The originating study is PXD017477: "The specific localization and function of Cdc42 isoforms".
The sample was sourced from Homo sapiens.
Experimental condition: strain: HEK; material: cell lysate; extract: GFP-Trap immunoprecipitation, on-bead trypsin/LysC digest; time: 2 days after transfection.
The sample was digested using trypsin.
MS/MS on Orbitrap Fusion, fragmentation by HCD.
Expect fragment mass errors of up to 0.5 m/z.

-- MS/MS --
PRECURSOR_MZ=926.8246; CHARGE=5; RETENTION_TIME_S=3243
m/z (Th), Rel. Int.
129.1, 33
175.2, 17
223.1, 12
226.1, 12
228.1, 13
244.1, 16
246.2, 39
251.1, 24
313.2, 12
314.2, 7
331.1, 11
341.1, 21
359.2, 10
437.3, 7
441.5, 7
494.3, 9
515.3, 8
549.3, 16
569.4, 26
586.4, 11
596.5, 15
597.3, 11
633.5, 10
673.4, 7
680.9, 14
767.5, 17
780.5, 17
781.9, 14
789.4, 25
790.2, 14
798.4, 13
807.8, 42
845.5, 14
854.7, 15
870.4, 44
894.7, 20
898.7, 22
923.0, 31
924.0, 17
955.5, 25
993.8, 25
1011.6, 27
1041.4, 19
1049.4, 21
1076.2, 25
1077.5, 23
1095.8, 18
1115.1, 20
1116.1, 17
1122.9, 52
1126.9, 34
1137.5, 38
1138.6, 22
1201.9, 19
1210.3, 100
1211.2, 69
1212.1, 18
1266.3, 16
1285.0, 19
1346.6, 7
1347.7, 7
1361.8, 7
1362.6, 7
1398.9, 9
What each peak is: 175.2 [y1] | 596.5 [y5] | 798.4 [y7] | 1137.5 [y10] | 569.4 [y10++] | 633.5 [y11++] | 1076.2 [y19++] | 680.9 [b11++] | 1115.1 [b18++] | 870.4 [b21+++] | 993.8 [b24+++] | 244.1 [b2-H2O] | 923.0 [parent-H2O^5] | 1138.6 [y10 iso1]
Possible peptides:
1. FNEDRDFQGNHFDQYEEGHLEIEQASLDKPIESDNIGHR with an M+1 precursor	fair
2. FNEDRDFQGNHFDQYEEGHLEIEQ[Deamidated]ASLDKPIESDNIGHR	speculative